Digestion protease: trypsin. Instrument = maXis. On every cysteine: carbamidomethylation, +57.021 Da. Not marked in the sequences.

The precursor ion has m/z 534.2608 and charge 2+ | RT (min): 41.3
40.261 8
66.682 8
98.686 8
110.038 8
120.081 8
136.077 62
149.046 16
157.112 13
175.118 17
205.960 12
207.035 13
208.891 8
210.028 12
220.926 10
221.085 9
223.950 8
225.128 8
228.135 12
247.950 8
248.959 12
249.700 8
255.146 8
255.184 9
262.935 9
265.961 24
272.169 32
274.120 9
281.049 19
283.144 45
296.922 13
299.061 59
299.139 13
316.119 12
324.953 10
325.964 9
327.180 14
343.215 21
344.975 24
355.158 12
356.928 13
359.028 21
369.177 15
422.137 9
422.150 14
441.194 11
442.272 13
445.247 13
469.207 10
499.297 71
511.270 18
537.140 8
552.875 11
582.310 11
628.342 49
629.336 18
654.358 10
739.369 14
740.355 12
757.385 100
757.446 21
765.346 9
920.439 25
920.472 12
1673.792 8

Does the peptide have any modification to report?
None to report.

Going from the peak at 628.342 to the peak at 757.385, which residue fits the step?
That is a gap of 129.043, so it matches glutamate (E) (residue mass 129.043).

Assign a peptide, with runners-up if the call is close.
#1 FYEEGVAPR	very strong, 99%

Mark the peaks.
120.081 (imm(F)) | 136.077 (imm(Y)) | 175.118 (y1) | 228.135 (internal GVA) | 255.146 (y2-NH3) | 272.169 (y2) | 283.144 (a2) | 343.215 (y3) | 442.272 (y4) | 499.297 (y5) | 628.342 (y6) | 739.369 (y7-H2O) | 740.355 (y7-NH3) | 757.385 (y7) | 920.439 (y8)

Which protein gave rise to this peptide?
Nucleolar protein 56 (CHLRE_12g525200v5, A0A2K3D4E7), residues 409 to 417.

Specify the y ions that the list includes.
y1, y2, y3, y4, y5, y6, y7 and y8.